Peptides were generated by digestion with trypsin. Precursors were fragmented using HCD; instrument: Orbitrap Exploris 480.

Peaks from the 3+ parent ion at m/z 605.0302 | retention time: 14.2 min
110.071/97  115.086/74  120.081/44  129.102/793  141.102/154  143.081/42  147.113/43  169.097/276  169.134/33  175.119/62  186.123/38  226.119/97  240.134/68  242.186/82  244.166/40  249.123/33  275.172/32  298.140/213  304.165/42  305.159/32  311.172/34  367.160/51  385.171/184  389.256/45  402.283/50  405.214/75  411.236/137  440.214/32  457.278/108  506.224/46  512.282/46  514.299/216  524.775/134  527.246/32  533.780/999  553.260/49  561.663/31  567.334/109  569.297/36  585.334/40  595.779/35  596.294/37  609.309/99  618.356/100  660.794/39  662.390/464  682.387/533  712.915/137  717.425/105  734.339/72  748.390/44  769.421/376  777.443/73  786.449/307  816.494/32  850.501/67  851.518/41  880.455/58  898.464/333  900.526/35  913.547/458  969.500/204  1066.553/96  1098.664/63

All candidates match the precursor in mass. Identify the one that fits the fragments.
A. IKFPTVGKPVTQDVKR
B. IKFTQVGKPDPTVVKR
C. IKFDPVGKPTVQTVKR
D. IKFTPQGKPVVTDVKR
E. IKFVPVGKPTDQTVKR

Choice D, IKFTPQGKPVVTDVKR. The counts of b and y ions that match are 7 for A, 10 for B, 7 for C, 15 for D and 7 for E.

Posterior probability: 99%
Explained peaks: 662.390 is y12++ | 913.547 is y8 | 786.449 is y14++ | 411.236 is internal PQGK | 712.915 is y13++ | 567.334 is y15+++ | 457.278 is y8++ | 717.425 is y6 | 618.356 is y5 | 242.186 is b2 | 777.443 is y14-H2O++ | 850.501 is y15++ | 1098.664 is y10 | 175.119 is y1 | 402.283 is y3 | 389.256 is b3 | 120.081 is immonium F | 186.123 is b3-H2O++ | 900.526 is b8 | 816.494 is y7